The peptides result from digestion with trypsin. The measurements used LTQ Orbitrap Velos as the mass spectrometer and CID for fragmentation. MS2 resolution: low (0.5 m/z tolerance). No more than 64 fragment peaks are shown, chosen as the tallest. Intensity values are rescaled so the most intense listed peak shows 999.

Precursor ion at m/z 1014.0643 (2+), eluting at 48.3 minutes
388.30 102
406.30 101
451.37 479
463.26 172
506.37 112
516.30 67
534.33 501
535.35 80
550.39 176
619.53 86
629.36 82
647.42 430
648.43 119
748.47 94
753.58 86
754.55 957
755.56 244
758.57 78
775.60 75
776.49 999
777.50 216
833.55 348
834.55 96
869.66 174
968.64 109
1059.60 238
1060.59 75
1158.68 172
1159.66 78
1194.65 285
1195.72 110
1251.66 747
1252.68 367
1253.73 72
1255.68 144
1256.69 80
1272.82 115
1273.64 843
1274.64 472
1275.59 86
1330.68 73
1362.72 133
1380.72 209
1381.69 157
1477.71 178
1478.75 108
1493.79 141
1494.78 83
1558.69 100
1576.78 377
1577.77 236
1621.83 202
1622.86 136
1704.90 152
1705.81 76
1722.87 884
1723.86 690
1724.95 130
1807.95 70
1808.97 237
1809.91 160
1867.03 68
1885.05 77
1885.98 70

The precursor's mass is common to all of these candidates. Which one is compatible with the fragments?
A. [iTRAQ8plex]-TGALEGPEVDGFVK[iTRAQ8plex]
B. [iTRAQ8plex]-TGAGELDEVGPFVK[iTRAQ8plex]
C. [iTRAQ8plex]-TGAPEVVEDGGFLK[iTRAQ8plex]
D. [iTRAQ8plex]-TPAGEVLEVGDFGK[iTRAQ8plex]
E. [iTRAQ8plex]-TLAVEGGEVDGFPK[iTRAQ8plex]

The peptide is [iTRAQ8plex]-TGALEGPEVDGFVK[iTRAQ8plex] (A). The b and y ions that match come to 22 for A, 12 for B, 8 for C, 4 for D and 6 for E.

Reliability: 0.99
Fragment assignments:
776.49 → b5
754.55 → y4
1273.64 → b10
1251.66 → y9
534.33 → b3
451.37 → y1
1274.64 → b10 isotope
647.42 → b4
1576.78 → b13
1252.68 → y9 isotope
833.55 → b6
1194.65 → y8
755.56 → y4 isotope
1059.60 → b8
1577.77 → b13 isotope
777.50 → b5 isotope
1380.72 → y10
1621.83 → y13
1477.71 → b12
550.39 → y2
869.66 → y5
463.26 → b2
1158.68 → b9
1381.69 → y10 isotope
1255.68 → b10-H2O
1493.79 → y11
1622.86 → y13 isotope
1362.72 → y10-H2O
648.43 → b4 isotope
506.37 → a3
1195.72 → y8 isotope
968.64 → y6
1478.75 → b12 isotope
406.30 → b1
834.55 → b6 isotope
748.47 → a5
1494.78 → y11 isotope
629.36 → b4-H2O
535.35 → b3 isotope
1256.69 → b10-H2O isotope
758.57 → b5-H2O
1159.66 → b9 isotope
1060.59 → b8 isotope
1330.68 → b11
516.30 → b3-H2O